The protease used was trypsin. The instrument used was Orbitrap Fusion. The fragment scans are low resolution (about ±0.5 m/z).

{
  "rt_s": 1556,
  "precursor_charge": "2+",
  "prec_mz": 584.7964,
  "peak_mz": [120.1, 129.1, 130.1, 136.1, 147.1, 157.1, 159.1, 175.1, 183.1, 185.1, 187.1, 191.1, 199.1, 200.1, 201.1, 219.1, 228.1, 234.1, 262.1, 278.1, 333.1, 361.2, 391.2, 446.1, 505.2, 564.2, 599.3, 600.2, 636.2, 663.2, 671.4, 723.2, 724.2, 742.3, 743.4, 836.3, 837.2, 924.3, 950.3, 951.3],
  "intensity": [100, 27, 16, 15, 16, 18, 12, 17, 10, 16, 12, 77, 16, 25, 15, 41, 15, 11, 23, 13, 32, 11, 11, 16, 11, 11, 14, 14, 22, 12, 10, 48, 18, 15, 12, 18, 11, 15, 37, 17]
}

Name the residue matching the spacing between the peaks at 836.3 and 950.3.
The interval measures 114.0 and matches asparagine (N), residue mass 114.0.

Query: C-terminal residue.
Lysine (K)

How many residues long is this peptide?
It has 10 residues.

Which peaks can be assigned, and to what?
imm(F) 120.1
y1 147.1
a2 191.1
b2 219.1
y2 278.1
b3 333.1
y3 391.2
b4 446.1
y4 505.2
y5 636.2
y6 723.2
y6 13C 724.2
y7 836.3
y7 13C 837.2
y8 950.3
y8 13C 951.3

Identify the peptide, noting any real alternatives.
AFNLSMNLMK
Probability: 0.99

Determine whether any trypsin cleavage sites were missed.
No.

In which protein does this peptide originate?
CD2 antigen cytoplasmic tail-binding protein 2 homolog (holn1, Q9VKV5, Drosophila melanogaster), residues 128 to 137.

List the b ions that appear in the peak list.
b2, b3 and b4.